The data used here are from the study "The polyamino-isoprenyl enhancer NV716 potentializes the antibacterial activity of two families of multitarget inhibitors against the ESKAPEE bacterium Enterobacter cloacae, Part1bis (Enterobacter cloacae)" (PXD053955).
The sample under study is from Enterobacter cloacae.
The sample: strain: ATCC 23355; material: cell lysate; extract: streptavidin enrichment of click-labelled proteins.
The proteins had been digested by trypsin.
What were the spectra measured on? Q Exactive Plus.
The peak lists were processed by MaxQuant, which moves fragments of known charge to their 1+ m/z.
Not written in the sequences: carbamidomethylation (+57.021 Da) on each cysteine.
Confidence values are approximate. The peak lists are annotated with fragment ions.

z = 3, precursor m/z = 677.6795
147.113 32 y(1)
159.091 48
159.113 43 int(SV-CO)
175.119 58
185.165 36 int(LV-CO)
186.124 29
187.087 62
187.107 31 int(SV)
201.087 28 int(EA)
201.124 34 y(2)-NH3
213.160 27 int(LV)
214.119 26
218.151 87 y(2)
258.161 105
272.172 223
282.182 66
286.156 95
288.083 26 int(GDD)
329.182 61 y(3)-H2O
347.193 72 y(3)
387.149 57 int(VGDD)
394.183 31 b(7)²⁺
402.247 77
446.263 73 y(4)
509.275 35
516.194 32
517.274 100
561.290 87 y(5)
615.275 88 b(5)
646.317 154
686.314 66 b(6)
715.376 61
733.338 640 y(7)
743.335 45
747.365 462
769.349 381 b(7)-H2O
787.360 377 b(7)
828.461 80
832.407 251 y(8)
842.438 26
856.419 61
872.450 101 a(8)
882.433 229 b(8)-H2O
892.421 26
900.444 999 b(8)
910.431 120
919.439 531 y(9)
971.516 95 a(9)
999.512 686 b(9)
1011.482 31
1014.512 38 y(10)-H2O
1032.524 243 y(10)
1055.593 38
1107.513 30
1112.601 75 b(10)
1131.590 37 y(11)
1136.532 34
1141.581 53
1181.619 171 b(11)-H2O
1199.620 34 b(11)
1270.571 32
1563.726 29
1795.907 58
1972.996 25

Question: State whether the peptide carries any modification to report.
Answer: None.

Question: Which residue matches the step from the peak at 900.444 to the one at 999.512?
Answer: The interval measures 99.068 and matches valine (V), residue mass 99.068.

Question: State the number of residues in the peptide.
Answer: The peptide is 19 residues long.

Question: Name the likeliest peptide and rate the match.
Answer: {"DRVEDATLVLSVGDDVEAK": 0.99}

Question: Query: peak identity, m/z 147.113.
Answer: What appears at m/z 147.113 is y(1), namely the last residue (K), charge 1+.

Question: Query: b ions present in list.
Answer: b5, b6, b7, b8, b9, b10 and b11.